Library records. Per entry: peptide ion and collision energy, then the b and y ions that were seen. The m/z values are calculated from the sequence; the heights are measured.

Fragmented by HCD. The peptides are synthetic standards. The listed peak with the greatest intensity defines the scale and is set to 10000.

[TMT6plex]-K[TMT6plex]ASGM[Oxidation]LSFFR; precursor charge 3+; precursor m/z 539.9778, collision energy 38
175.119:10000 = y1+
294.218:2400 = b1++
322.187:800 = y2+
329.736:1700 = b2++
373.252:2000 = b3++
401.763:2300 = b4++
469.256:1700 = y3+
475.281:1899 = b5++
531.823:1100 = b6++
556.288:1801 = y4+
575.339:2300 = b7++
648.873:700 = b8++
669.372:1500 = y5+
722.407:400 = b9++

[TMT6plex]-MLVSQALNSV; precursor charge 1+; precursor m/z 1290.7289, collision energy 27
319.161:100 = y3+
361.211:1500 = b1+
432.245:100 = y4+
474.295:3201 = b2+
503.282:100 = y5+
573.363:8301 = b3+
631.341:200 = y6+
660.395:3501 = b4+
718.373:300 = y7+
788.454:6201 = b5+
817.441:300 = y8+
859.491:10000 = b6+
930.525:400 = y9+
972.575:9199 = b7+
1086.618:5698 = b8+
1173.650:4299 = b9+

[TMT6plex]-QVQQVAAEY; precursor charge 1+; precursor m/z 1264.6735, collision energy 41
358.229:10000 = b1+
457.297:4399 = b2+
585.356:5000 = b3+
713.414:3301 = b4+
812.483:800 = b5+
883.520:400 = b6+

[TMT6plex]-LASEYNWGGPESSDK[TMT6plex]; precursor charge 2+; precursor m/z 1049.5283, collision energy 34
343.254:5498 = b1+
376.276:10000 = y1+
414.291:3101 = b2+
491.303:1500 = y2+
501.323:2100 = b3+
578.335:2000 = y3+
630.366:5000 = b4+
665.367:3000 = y4+
793.429:2500 = b5+
891.462:4399 = y6+
907.472:6299 = b6+
948.484:3301 = y7+
1005.505:6699 = y8+
1093.552:4399 = b7+
1150.573:1899 = b8+
1191.584:3701 = y9+
1305.627:2400 = y10+
1468.691:2100 = y11+

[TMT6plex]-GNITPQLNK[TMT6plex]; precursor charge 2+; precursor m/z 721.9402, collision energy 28
287.192:1200 = b1+
376.276:2700 = y1+
401.235:2900 = b2+
414.761:500 = y5++
465.285:200 = y6++
490.319:2700 = y2+
514.319:4800 = b3+
603.403:1500 = y3+
615.366:10000 = b4+
731.461:500 = y4+
828.514:9702 = y5+
840.478:1100 = b6+
929.562:2800 = y6+
953.562:900 = b7+
1042.646:600 = y7+
1067.605:600 = b8+

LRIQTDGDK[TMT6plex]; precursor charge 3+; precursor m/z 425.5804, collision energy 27
246.155:1000 = y2++
256.171:700 = b4++
270.192:1600 = b2+
306.695:600 = b5++
364.208:500 = b6++
376.276:10000 = y1+
383.277:900 = b3+
491.303:2200 = y2+
511.335:4199 = b4+
548.324:5898 = y3+
612.383:1300 = b5+
663.351:1400 = y4+
727.410:1500 = b6+

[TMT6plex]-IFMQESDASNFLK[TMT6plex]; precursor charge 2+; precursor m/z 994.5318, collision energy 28
343.254:10000 = b1+
376.276:8701 = y1+
489.360:3000 = y2+
490.323:4600 = b2+
621.363:4199 = b3+
636.428:2000 = y3+
749.422:2600 = b4+
750.471:1700 = y4+
837.503:2100 = y5+
878.464:3101 = b5+
908.540:6802 = y6+
965.496:900 = b6+
1023.567:1300 = y7+
1080.523:5298 = b7+
1110.599:2800 = y8+
1151.560:1100 = b8+
1238.592:500 = b9+
1239.642:2100 = y9+
1352.635:700 = b10+
1367.700:1200 = y10+
1498.741:1100 = y11+
1499.704:1700 = b11+
1612.788:1200 = b12+
1645.809:1801 = y12+